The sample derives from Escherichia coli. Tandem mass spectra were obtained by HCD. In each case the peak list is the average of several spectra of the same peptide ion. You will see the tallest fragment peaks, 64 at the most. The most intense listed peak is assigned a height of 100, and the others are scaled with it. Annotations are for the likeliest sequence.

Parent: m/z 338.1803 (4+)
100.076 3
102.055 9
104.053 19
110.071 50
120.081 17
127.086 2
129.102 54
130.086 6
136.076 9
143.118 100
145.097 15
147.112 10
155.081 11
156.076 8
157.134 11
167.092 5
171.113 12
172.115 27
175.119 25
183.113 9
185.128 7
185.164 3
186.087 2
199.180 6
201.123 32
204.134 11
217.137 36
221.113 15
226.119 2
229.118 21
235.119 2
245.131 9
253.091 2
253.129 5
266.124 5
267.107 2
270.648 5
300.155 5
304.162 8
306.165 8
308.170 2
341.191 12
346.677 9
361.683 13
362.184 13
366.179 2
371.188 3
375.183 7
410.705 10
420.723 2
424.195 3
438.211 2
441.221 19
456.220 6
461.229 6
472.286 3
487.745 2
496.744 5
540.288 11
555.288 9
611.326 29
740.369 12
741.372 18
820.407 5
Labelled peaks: [(147.11, "y1 +K"), (204.13, "y2 +G"), (341.19, "y3 +H"), (456.22, "y4 +D"), (555.29, "y5 +V"), (346.68, "y6^2 +H"), (375.18, "y7^2 +G"), (820.41, "y8 +A"), (410.71, "y8^2"), (461.23, "y9^2 +T"), (496.74, "y10^2 +A"), (245.13, "b2 +MI"), (129.10, "y1-H2O"), (130.09, "y1-NH3"), (438.21, "y4-H2O"), (366.18, "y7-H2O^2"), (487.75, "y10-H2O^2"), (217.14, "a2"), (266.12, "int. AGH"), (104.05, "immonium M"), (110.07, "immonium H")]
Proposed peptide: MIIATAGHVDHGK, probability 99%
Modifications: none
Formula: C58H96N18O17S
Protein match: Selenocysteine-specific elongation factor (selB, P14081)
Residues: 1-13